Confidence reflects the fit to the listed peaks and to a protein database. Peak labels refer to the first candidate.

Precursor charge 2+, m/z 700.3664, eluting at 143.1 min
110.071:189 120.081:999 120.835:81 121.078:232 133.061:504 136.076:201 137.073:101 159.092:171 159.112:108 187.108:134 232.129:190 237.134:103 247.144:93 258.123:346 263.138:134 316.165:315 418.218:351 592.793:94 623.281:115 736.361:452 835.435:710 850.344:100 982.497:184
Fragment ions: 110.071 imm. H, 120.081 imm. F, 133.061 y(1), 159.112 internal-VS-CO, 187.108 internal-VS, 232.129 y(2), 237.134 b(2), 247.144 internal-VF, 418.218 b(8)^2+, 623.281 b(6), 736.361 b(7), 835.435 b(8), 982.497 b(9)
Shortlist:
1) HVAEADIVFVSVN [very strong, 99%]
Mods: none | Molecular formula: C63H98N16O20 | Theoretical neutral mass: 1398.7143 Da | Cleavages seen: 7 of 12 | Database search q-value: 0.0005

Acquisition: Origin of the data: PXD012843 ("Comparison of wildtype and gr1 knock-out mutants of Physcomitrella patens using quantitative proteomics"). Sample from Physcomitrium patens. 15N metabolic labelling of protonema, mill homogenisation, SDS extraction, FASP tryptic digestion; nanoLC C18 50 cm gradient on Q Exactive Plus, positive mode, top-12 HCD data-dependent acquisition. Conditions of this sample: material: protonema; treatment: high light; time: 1 h; mixed genotypes: wild type background (plastid roGFP2 sensor line) and gr1 knockout. The enzyme used for digestion was trypsin. Peptides were fragmented with HCD.